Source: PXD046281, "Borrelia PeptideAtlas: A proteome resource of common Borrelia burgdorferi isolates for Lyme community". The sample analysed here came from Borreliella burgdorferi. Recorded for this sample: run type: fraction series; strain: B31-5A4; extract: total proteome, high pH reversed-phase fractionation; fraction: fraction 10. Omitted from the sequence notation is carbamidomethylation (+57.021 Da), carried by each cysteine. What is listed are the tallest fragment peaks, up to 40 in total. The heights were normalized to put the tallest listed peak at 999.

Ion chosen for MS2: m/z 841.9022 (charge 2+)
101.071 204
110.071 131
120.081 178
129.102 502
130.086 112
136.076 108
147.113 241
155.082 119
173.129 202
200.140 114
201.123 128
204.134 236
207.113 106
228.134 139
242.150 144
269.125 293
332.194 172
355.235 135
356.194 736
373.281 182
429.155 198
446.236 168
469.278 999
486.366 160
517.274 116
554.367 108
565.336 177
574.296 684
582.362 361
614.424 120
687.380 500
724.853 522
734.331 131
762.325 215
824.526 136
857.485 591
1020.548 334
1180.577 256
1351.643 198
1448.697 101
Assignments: 120.081 is imm(F), 129.102 is y1-H2O, 130.086 is y1-NH3, 136.076 is imm(Y), 147.113 is y1, 155.082 is internal PG, 204.134 is y2, 207.113 is a2, 242.150 is internal IGA, 269.125 is internal PGN, 332.194 is y4, 355.235 is internal IIGA, 356.194 is internal IGAN, 429.155 is internal PGNC, 446.236 is y5, 517.274 is y6, 574.296 is y7, 687.380 is y8, 724.853 is y15++, 857.485 is y10, 1020.548 is y11, 1180.577 is y12, 1448.697 is y15
Assignment: FSPGNCYGIIGANGAGK
ID confidence: firm, 99%
Competing matches: nothing close
Monoisotopic mass: 1681.7882 Da
Precursor mass error: +1.0 ppm
Explained intensity: 64%
Residues the ladder does not order: F1-S2, P3-N5, G8-I9, G14-A15